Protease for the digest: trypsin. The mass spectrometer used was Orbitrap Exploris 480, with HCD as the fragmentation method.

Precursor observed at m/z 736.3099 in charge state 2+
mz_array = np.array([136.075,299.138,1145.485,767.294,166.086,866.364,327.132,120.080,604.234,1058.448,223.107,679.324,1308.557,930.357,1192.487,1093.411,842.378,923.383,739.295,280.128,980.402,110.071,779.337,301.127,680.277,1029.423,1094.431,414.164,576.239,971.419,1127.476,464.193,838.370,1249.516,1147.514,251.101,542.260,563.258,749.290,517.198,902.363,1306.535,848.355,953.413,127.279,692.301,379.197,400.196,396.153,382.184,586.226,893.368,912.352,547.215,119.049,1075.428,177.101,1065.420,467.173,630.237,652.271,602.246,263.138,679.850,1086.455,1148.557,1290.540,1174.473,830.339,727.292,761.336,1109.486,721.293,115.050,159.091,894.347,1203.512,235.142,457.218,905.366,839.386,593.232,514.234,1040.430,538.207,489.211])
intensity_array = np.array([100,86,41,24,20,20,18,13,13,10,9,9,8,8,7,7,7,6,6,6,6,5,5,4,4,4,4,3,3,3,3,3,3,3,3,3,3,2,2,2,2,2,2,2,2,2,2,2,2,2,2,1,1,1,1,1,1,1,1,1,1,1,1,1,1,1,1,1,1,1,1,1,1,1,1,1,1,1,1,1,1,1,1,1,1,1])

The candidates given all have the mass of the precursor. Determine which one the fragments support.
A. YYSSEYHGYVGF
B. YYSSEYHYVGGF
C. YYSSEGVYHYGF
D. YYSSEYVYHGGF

Final answer: B, YYSSEYHYVGGF. Matches among the b and y ions: 15 for A, 20 for B, 13 for C and 15 for D.

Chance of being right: 0.99
Peak labels:
- imm. H, 110.071
- int(GG), 115.050
- imm. F, 120.080
- imm. Y, 136.075
- y1, 166.086
- y2, 223.107
- int(YV-CO), 235.142
- int(YS), 251.101
- int(YV), 263.138
- y3, 280.128
- a2, 299.138
- int(YH), 301.127
- b2, 327.132
- y4, 379.197
- b3-H2O, 396.153
- int(HYV), 400.196
- b3, 414.164
- int(HYVG), 457.218
- int(YHY), 464.193
- int(YSSE), 467.173
- int(SEYH), 517.198
- b8-H2O++, 538.207
- y5, 542.260
- b8++, 547.215
- int(YHYV), 563.258
- int(EYHY), 593.232
- a5, 602.246
- b5, 630.237
- y6, 679.324
- y7, 842.378
- a7, 902.363
- b7-H2O, 912.352
- b7, 930.357
- y8-H2O, 953.413
- y8, 971.419
- y9-H2O, 1040.430
- y9, 1058.448
- a8, 1065.420
- b8, 1093.411
- y10-H2O, 1127.476
- y10, 1145.485
- b9-H2O, 1174.473
- b9, 1192.487
- b10, 1249.516
- y11-H2O, 1290.540
- b11, 1306.535
- y11, 1308.557